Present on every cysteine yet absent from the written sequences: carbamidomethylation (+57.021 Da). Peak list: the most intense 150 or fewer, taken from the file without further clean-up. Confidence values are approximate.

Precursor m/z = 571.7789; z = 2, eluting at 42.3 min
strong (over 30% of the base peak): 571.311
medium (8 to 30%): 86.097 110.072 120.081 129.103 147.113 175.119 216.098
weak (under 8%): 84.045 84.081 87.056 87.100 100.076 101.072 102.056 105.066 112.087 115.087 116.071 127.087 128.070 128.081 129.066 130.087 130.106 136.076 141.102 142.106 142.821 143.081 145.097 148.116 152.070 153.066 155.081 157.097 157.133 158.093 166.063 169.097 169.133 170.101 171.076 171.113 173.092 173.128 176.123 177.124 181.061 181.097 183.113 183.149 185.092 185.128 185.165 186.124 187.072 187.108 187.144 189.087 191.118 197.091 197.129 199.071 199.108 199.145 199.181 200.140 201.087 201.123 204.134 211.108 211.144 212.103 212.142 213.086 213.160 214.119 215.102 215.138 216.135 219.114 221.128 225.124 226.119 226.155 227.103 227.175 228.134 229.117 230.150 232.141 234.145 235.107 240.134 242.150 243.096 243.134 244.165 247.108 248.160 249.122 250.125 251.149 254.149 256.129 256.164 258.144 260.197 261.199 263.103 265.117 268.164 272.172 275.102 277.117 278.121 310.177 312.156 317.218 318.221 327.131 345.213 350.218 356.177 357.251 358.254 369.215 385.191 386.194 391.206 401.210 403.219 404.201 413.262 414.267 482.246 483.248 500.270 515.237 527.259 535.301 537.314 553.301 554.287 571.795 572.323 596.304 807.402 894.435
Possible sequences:
#1 TFSPNSAQYK (prob. 85%)
PTMs: none
Mass error: +2.5 ppm
Bonds covered: 5 of 9
From protein: Protein FMC1 homolog (C29E4.12, Q8MNU8)
Precursor neutral mass: 1141.543 Da
Residues whose order the peaks leave open: T1-F2, P4-N5, S6-Q8
Peak identities: 147.11 (y1+); 310.18 (y2+); 596.30 (y5+); 807.40 (y7+); 404.20 (y7++); 894.44 (y8+); 249.12 (b2+); 129.10 (y1-H2O+); 130.09 (y1-NH3+); 221.13 (a2+); 84.05 (imm(Q-NH3)); 84.08 (imm(K-NH3)); 87.06 (imm(N)); 101.07 (imm(Q)); 120.08 (imm(F)); 136.08 (imm(Y)); 130.11 (y1-H2O+ M+1); 148.12 (y1+ M+1); 250.13 (b2+ M+1)

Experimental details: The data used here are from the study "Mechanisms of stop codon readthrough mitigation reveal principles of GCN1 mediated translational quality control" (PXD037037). Species in the dataset: Caenorhabditis elegans and Homo sapiens. The proteins had been digested by trypsin. Instrument used: Q Exactive HF. Fragmentation used: HCD.